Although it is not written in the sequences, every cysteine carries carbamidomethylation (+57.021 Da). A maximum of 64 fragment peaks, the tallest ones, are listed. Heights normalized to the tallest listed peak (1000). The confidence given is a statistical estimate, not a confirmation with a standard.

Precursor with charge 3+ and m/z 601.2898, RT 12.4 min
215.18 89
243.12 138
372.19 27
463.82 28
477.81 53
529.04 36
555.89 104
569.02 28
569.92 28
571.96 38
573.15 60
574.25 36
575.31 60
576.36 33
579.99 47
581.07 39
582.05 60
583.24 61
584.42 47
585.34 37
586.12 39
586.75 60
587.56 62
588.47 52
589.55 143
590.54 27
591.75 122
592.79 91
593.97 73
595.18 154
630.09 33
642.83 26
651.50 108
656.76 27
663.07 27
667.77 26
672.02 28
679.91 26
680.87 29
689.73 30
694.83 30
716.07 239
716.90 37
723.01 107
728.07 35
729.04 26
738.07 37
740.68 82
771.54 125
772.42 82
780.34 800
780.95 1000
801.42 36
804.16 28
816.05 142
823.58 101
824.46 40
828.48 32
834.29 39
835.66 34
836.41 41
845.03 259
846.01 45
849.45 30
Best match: LEEEEDRGQQLQAEK
Assignment confidence: secure
Molecular formula: C73H120N22O31
Monoisotopic mass: 1800.8490 Da
Bonds covered: 4 of 14
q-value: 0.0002
From protein: Myosin-11 (MYH11, A0A5F5PQB1)
Location: 938-952
Organism: Equus caballus
Measured neutral mass: 1800.848 Da
Order taken from the database: E5-K15
Assigned peaks: 215.18 a2; 243.12 b2; 372.19 b3; 651.50 y11(2+); 716.07 y12(2+); 771.54 y13-H2O(2+); 780.34 y13(2+); 845.03 y14(2+)

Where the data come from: organism=Equus caballus. Tissue homogenized in RIPA buffer, SDS-PAGE, gel bands excised, in-gel trypsin digestion; nanoLC on PepMap C18 with a 60 min gradient, Orbitrap Fusion positive mode, DDA with CID ion-trap MS/MS. Protein digestion was performed with trypsin. The spectra were recorded on Orbitrap Fusion. Fragment masses are of low resolution, good to about 0.5 m/z.